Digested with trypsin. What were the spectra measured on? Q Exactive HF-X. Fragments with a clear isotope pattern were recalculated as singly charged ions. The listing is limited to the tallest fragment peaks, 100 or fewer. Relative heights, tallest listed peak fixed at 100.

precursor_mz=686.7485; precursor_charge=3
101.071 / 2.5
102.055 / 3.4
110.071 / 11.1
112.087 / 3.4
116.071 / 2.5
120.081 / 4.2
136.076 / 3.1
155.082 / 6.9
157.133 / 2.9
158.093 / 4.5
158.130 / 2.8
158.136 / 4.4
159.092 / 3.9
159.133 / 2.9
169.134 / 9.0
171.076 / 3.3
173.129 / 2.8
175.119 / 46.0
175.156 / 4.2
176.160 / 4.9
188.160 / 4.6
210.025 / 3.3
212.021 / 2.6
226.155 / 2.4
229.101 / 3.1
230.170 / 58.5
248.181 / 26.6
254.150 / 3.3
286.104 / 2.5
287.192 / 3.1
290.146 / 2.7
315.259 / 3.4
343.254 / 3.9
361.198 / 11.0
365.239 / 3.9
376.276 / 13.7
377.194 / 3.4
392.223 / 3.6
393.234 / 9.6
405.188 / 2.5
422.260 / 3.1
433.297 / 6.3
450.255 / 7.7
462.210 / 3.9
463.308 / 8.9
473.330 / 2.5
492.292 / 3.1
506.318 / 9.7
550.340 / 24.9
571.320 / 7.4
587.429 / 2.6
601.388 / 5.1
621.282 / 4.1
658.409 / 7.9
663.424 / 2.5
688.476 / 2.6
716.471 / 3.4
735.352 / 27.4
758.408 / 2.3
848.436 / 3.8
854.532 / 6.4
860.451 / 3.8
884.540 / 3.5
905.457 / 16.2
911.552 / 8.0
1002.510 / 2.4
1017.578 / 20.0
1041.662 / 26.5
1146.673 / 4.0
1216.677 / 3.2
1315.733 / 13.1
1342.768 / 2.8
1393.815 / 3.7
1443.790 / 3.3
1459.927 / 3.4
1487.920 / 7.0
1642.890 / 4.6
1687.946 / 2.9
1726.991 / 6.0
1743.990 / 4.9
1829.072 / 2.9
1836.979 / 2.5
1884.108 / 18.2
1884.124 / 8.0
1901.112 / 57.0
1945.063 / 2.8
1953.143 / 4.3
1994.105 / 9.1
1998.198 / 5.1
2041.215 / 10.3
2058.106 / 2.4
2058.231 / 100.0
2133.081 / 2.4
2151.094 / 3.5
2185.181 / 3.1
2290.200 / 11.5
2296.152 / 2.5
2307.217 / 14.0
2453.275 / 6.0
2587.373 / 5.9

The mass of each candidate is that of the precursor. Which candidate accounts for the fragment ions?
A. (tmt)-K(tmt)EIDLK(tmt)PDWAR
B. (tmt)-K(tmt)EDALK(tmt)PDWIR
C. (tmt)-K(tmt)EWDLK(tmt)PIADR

C = (tmt)-K(tmt)EWDLK(tmt)PIADR. A count of matched b and y ions gives 5 for A, 5 for B and 10 for C.

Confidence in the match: 0.99
Labelled peaks:
| m/z | ion |
|---|---|
| 102.055 | imm. E |
| 112.087 | imm. R-NH3 |
| 158.093 | y1-NH3 |
| 159.092 | imm. W |
| 175.119 | y1 |
| 230.170 | intact tag |
| 290.146 | y2 |
| 571.320 | y5 |
| 587.429 | b1 |
| 688.476 | a2 |
| 716.471 | b2 |
| 884.540 | b3-H2O |
| 911.552 | y6-NH3 |
| 1017.578 | b4 |
| 1041.662 | y7 |
| 1342.768 | y9 |
| 1459.927 | a6 |
| 1487.920 | b6 |
| 1884.124 | b10 |
| 2058.231 | parent |